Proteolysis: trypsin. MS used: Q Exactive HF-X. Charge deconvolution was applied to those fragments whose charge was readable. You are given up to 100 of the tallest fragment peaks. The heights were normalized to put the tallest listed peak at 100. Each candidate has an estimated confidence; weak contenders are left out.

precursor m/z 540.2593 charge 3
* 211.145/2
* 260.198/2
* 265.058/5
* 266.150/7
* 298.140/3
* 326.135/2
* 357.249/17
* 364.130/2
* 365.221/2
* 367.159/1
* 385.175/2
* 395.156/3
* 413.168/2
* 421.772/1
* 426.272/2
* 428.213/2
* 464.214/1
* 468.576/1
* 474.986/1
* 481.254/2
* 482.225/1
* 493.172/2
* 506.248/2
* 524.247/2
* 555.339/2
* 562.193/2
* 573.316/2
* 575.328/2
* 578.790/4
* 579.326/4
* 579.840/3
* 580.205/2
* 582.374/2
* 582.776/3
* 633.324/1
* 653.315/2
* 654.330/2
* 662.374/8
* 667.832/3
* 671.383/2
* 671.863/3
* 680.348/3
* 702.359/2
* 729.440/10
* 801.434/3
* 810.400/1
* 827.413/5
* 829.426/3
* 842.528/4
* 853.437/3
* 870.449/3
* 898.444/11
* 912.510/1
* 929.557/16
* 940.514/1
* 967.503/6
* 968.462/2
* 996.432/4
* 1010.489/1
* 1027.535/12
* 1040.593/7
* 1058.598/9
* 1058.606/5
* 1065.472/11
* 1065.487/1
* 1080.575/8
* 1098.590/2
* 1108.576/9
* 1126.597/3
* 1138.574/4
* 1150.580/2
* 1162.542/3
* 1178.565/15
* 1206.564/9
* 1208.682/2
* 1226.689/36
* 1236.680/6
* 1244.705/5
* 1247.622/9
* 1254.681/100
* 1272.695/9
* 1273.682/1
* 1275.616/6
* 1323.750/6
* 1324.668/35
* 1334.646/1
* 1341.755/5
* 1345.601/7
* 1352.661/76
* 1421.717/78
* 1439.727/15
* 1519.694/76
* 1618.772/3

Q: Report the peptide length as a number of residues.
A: Number of residues: 13.

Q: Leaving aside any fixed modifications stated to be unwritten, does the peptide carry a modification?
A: Yes, list phosphorylation on S3 and phosphorylation on S10.

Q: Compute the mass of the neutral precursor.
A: (m/z − 1.00728) × 3 = 1617.756 Da.

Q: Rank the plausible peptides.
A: {"VPS[+79.9663]VESLFRS[+79.9663]PIK": "99%"}

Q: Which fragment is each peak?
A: 260.198 (y2), 266.150 (b3-H3PO4), 357.249 (y3), 364.130 (b3), 365.221 (b4-H3PO4), 421.772 (y7-H3PO4++), 426.272 (y4-H3PO4), 493.172 (internal PS[+79.9663]VE), 524.247 (y4), 578.790 (y9++), 580.205 (internal PS[+79.9663]VES), 582.374 (y5-H3PO4), 582.776 (b10-H3PO4++), 680.348 (y5), 729.440 (y6-H3PO4), 810.400 (y6-NH3), 827.413 (y6), 842.528 (y7-H3PO4), 929.557 (y8-H3PO4), 1027.535 (y8), 1058.598 (y9-H3PO4), 1138.574 (y9-H2O), 1324.668 (y11-H3PO4), 1421.717 (y12-H3PO4), 1519.694 (y12), 1618.772 (parent)

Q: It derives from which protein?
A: Golgin subfamily A member 4 (GOLGA4, Q13439), residues 69 to 81.

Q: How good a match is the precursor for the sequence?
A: Expected m/z 540.2596; deviation -0.5 ppm.

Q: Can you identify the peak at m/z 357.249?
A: The annotation at m/z 357.249 is y3, which stands for the last 3 residues (PIK), charge 1+.